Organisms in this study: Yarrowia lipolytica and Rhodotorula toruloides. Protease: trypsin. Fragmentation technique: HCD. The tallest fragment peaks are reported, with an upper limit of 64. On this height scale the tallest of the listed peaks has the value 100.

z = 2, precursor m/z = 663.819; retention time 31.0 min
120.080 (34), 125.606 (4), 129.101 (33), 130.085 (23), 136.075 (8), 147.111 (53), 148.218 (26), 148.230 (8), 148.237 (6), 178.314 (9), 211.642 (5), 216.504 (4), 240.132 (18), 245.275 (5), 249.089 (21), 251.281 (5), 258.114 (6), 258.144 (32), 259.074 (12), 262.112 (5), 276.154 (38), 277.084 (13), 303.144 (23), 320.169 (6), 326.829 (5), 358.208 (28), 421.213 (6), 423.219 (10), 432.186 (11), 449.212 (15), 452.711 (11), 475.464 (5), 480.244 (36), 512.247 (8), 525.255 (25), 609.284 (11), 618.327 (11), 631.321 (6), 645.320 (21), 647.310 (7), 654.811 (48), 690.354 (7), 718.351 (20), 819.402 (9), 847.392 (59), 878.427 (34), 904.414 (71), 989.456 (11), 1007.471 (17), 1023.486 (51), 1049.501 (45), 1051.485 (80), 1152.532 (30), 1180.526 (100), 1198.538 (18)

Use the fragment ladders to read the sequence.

In neutral form, the 2+ precursor at m/z 663.819 has a mass of 1325.623 Da.

The y series goes from the C-terminus, and its starting value is water plus a proton (19.018):
y1 147.111: +128.093 = K
y2 276.154: +129.043 = E
y3 423.219: +147.065 = F
y4 480.244: +57.025 = G
y5 609.284: +129.040 = E
y(n) 878.427: +269.143 = residues not identified by this step
y(n) 1007.471: +129.044 = E
The whole peptide (MH+) lies 319.16 above the last y ion, matching maybe R + Y; order not shown

For the b series, read from the N-terminus and start from a proton (1.007):
b2 320.169: +319.162 = maybe R + Y; order not shown
b3 449.212: +129.043 = E
b5 647.310: +198.098 = maybe P + T; order not shown
b6 718.351: +71.041 = A
b7 847.392: +129.041 = E
b8 904.414: +57.022 = G
b9 1051.485: +147.071 = F
b10 1180.526: +129.041 = E
Beyond the last b ion, up to the whole peptide (MH+, less water): 128.09 = K

So far the sequence reads [319.162]E[198.098]AEGFEK, with masses in place of the unread parts.

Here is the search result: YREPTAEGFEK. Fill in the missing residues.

The gap of 319.162 is YR, calculated 319.164.
The gap of 198.098 is PT, calculated 198.100.
Its calculated mass is 1325.625 Da, and the precursor gives 1325.623.

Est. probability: 99%
Peak assignments:
ion	m/z
imm. F	120.08
y1-H2O+	129.10
y1-NH3+	130.09
imm. Y	136.08
y1+	147.11
y2-H2O+	258.14
y2+	276.15
b2-NH3+	303.14
b2+	320.17
a3+	421.21
y3+	423.22
b3-NH3+	432.19
b3+	449.21
b8++	452.71
y4+	480.24
y5+	609.28
b5+	647.31
parent-H2O++	654.81
a6+	690.35
b6+	718.35
a7+	819.40
b7+	847.39
y8+	878.43
b8+	904.41
y9-H2O+	989.46
y9+	1007.47
a9+	1023.49
b9+	1051.49
a10+	1152.53
b10+	1180.53